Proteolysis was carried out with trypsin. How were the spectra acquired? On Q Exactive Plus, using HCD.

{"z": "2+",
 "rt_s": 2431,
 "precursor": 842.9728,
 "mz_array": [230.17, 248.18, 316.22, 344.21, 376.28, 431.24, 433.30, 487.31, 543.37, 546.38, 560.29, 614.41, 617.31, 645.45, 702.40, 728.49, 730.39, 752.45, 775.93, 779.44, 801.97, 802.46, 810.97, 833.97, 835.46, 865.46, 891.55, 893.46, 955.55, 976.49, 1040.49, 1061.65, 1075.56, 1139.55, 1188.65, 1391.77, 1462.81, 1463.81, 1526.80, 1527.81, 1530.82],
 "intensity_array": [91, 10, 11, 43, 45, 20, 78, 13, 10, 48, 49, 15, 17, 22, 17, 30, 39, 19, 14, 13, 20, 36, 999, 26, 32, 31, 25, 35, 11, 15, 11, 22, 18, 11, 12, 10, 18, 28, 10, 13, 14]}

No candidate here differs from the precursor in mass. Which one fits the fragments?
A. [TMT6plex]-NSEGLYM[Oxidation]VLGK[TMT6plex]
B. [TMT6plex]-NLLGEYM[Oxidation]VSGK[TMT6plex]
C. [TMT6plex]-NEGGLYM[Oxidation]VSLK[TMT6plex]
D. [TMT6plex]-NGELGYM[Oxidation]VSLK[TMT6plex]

Pick A, [TMT6plex]-NSEGLYM[Oxidation]VLGK[TMT6plex].

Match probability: 0.99
What each peak is: 230.17 is intact tag; 316.22 is a1; 344.21 is b1; 376.28 is y1; 431.24 is b2; 433.30 is y2; 546.38 is y3; 560.29 is b3; 617.31 is b4; 645.45 is y4; 702.40 is a5; 728.49 is y5-64; 730.39 is b5; 810.97 is p-64(2+); 833.97 is p-18(2+); 865.46 is a6; 891.55 is y6-64; 893.46 is b6; 955.55 is y6; 976.49 is b7-64; 1040.49 is b7; 1061.65 is y8-64; 1075.56 is b8-64; 1139.55 is b8; 1188.65 is b9-64